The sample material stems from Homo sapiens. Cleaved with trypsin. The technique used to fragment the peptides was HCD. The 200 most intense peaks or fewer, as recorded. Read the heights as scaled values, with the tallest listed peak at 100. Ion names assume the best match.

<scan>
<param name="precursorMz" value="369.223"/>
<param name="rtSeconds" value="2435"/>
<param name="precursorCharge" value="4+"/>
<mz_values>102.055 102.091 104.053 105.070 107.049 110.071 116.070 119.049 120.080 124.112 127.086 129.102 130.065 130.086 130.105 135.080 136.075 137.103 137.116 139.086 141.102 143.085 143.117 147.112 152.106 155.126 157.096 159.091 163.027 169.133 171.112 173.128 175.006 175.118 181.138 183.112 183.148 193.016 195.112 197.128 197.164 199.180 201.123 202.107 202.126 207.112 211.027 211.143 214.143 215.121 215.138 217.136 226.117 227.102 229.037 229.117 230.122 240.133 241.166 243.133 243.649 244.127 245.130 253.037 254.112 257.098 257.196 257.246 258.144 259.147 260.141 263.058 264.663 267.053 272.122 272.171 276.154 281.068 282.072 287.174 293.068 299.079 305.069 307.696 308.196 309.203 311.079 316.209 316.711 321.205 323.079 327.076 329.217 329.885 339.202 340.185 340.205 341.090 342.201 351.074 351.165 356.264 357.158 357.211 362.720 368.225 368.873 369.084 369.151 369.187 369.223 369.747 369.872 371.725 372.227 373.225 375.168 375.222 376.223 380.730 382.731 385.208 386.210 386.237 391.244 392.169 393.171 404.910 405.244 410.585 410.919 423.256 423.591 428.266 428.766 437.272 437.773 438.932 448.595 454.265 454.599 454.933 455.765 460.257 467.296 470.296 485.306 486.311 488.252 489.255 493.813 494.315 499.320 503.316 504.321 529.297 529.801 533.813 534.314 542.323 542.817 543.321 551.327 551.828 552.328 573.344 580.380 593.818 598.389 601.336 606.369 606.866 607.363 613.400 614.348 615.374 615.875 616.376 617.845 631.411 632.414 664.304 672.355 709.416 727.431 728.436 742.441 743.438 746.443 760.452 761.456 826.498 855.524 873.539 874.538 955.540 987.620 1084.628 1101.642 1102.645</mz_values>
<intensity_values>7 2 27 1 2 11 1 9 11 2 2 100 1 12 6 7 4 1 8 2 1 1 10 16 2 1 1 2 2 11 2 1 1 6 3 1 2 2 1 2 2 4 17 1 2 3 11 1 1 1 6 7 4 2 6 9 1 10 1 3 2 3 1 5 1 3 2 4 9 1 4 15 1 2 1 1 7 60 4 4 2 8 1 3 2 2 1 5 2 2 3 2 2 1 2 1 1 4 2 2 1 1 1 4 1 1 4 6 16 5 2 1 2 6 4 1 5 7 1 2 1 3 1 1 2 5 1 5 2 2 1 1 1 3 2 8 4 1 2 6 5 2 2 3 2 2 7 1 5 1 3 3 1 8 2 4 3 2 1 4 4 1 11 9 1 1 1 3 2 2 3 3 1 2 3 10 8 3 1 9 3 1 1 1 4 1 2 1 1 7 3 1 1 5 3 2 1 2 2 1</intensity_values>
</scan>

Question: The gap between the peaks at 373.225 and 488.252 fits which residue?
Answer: The gap amounts to 115.027; the matching residue is aspartate (D) at residue mass 115.027.

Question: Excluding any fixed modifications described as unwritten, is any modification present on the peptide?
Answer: No, there is none to report.

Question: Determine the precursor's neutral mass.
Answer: 1472.863 Da, obtained as 4 × (m/z − 1.00728).

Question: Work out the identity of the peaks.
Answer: 147.112 = y_1 +K, 276.154 = y_2 +E, 375.222 = y_3 +V, 503.316 = y_4 +K, 631.411 = y_5 +K, 316.209 = y_5++, 211.143 = y_5+++, 760.452 = y_6 +E, 380.730 = y_6++, 873.539 = y_7 +L, 437.272 = y_7++, 493.813 = y_8++ +I, 1101.642 = y_9 +D, 551.327 = y_9++, 615.374 = y_10++ +K, 410.585 = y_10+++, 454.265 = y_11+++ +M, 373.225 = b_3 +IMK, 488.252 = b_4 +D, 601.336 = b_5 +I, 129.102 = y_1-H2O, 130.086 = y_1-NH3, 258.144 = y_2-H2O, 357.211 = y_3-H2O, 485.306 = y_4-H2O, 243.649 = y_4-NH3++, 613.400 = y_5-H2O, 307.696 = y_5-NH3++, 742.441 = y_6-H2O, 371.725 = y_6-H2O++, 855.524 = y_7-H2O, 428.266 = y_7-H2O++, 1084.628 = y_9-NH3, 542.323 = y_9-H2O++, 542.817 = y_9-NH3++, 606.369 = y_10-H2O++, 606.866 = y_10-NH3++, 217.136 = a_2, 460.257 = a_4, 573.344 = a_5, 369.223 = prec++++, 342.201 = int(DIL), 356.264 = int(KKV), 368.225 = int(EKK-H2O), 375.168 = int(MKD), 386.237 = int(EKK), 470.296 = int(KDIL), 499.320 = int(LEKK), 102.055 = Imm-E, 104.053 = Imm-M, 130.105 = y_1-H2O isotope, 259.147 = y_2-H2O isotope, 308.196 = y_5-NH3++ isotope, 316.711 = y_5++ isotope, 372.227 = y_6-H2O++ isotope, 376.223 = y_3 isotope, 410.919 = y_10+++ isotope, 428.766 = y_7-H2O++ isotope, 437.773 = y_7++ isotope, 454.599 = y_11+++ isotope, 454.933 = y_11+++ 2nd isotope, 486.311 = y_4-H2O isotope, 489.255 = b_4 isotope, 494.315 = y_8++ isotope, 504.321 = y_4 isotope, 543.321 = y_9-NH3++ isotope, 551.828 = y_9++ isotope, 552.328 = y_9++ 2nd isotope, 607.363 = y_10-NH3++ isotope, 615.875 = y_10++ isotope, 616.376 = y_10++ 2nd isotope, 632.414 = y_5 isotope, 743.438 = y_6-H2O isotope, 761.456 = y_6 isotope, 874.538 = y_7 isotope, 1102.645 = y_9 isotope

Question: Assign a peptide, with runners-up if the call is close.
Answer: IMKDILEKKVEK
Confidence: 99%

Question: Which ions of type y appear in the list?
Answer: y1, y2, y3, y4, y5, y6, y7, y8, y9, y10 and y11.

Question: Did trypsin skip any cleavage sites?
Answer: 3 in total, after K3, K8 and K9.